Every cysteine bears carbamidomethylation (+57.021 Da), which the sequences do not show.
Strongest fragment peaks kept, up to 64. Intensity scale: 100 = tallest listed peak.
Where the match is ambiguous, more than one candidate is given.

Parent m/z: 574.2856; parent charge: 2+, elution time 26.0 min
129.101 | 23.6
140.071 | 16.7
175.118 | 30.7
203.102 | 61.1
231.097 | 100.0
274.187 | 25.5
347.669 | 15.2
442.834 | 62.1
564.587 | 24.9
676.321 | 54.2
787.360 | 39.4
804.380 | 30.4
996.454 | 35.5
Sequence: TEIQGTDEVR
How sure: very strong
Molecular formula: C46H78N14O20; Bonds covered: 5 of 9; Order not shown by the fragments: T1-E2, G5-E8
Peaks accounted for:
- y1, 175.118
- y2, 274.187
- y6, 676.321
- y7, 804.380
- b2, 231.097
- y7-NH3, 787.360
- a2, 203.102

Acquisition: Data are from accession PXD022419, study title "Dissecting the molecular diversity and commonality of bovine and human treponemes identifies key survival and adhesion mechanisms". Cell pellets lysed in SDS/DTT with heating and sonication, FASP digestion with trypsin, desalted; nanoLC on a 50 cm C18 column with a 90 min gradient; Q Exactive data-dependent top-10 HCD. Protein digestion was performed with trypsin. Data were collected on Q Exactive.